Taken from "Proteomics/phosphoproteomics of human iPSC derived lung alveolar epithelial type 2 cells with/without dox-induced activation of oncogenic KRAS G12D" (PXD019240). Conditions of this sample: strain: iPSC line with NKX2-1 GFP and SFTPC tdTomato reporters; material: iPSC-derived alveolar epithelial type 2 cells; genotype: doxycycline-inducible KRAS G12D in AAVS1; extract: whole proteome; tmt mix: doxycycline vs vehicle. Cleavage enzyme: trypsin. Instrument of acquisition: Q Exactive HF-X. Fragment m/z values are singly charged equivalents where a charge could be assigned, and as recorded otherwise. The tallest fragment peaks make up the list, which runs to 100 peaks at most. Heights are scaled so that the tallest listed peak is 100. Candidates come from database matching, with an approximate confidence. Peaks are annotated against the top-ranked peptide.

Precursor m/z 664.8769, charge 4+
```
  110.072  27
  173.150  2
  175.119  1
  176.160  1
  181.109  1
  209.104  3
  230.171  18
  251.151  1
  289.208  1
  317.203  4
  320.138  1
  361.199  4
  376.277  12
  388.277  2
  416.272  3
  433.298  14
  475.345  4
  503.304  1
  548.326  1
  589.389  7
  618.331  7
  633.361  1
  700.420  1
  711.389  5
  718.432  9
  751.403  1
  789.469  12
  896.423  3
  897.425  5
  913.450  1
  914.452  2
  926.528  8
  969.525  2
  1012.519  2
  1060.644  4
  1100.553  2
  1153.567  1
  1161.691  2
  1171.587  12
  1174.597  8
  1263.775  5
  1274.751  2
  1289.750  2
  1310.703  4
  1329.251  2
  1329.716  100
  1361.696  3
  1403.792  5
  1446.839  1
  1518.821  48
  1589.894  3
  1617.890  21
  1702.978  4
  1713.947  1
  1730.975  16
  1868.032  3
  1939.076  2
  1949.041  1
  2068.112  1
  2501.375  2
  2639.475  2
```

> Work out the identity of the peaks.
* 376.277 = y1 +K(tmt)
* 475.345 = y2 +V
* 589.389 = y3 +N
* 718.432 = y4 +E
* 789.469 = y5 +A
* 926.528 = y6 +H
* 1060.644 = b5
* 1161.691 = b6 +T
* 1289.750 = b7 +Q
* 1403.792 = b8 +N
* 1518.821 = b9 +D
* 1617.890 = b10 +V
* 1730.975 = b11 +L
* 1868.032 = b12 +H
* 1939.076 = b13 +A
* 2068.112 = b14 +E
* 700.420 = y4-H2O
* 751.403 = b9-NH3++
* 1713.947 = b11-NH3
* 1589.894 = a10
* 1702.978 = a11
* 181.109 = int(HA-CO)
* 209.104 = int(HA)
* 251.151 = int(LH)
* 110.072 = imm. H
* 230.171 = intact tag

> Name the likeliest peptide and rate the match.
  DETK(tmt)K(tmt)TQNDVLHAENVK(tmt) 0.99

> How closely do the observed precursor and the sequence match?
Error in ppm: -0.6 (calculated m/z 664.8773).

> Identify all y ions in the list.
y1, y2, y3, y4, y5 and y6.